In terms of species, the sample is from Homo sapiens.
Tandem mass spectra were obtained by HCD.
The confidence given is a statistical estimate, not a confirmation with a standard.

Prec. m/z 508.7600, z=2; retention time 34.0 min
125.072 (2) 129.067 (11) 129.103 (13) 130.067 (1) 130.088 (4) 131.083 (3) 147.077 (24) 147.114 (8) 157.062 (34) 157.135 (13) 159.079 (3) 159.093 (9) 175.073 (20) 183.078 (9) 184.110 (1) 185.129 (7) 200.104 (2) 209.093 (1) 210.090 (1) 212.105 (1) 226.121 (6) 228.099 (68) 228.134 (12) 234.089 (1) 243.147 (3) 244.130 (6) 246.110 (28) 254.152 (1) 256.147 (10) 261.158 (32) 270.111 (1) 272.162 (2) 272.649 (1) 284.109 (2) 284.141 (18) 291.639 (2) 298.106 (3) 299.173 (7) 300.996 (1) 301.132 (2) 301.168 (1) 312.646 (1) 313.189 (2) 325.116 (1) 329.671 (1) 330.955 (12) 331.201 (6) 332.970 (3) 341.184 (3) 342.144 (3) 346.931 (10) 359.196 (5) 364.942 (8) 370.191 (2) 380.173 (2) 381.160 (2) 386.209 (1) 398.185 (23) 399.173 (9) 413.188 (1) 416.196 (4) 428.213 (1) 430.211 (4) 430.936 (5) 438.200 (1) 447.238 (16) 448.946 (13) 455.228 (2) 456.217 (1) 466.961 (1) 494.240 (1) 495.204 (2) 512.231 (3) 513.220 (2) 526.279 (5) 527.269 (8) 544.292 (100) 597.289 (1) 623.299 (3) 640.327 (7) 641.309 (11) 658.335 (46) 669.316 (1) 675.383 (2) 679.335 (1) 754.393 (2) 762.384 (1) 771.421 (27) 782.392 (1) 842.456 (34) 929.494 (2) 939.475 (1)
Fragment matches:
129.103: y1-H2O
130.088: y1-NH3
131.083: internal-SA-CO
147.077: a2
147.114: y1
157.062: b2-H2O
157.135: internal-AL-CO
159.079: internal-SA
159.093: Imm-W
175.073: b2
184.110: internal-NP-CO
185.129: internal-AL
212.105: internal-NP
228.099: b3-H2O
228.134: internal-LN
243.147: y2-H2O
244.130: y2-NH3
246.110: b3
254.152: internal-SAL-H2O
256.147: internal-PW-CO
261.158: y2
272.162: internal-SAL
272.649: y4++
284.141: internal-PW
299.173: internal-ALN
301.132: internal-WN
329.671: y5++
331.201: a4
341.184: b4-H2O
359.196: b4
386.209: internal-SALN
398.185: internal-NPW
430.211: y3-NH3
447.238: y3
455.228: b5-H2O
512.231: internal-NPWN
526.279: y4-H2O
527.269: y4-NH3
544.292: y4
641.309: y5-NH3
658.335: y5
754.393: y6-NH3
771.421: y6
842.456: y7
929.494: y8
Leading candidate: SSALNPWNK, 90%
PTMs: none; Mass error: -3.2 ppm; Share of listed intensity explained: 81%; Backbone bonds with an ion: 8 of 8; Order not shown by the fragments: none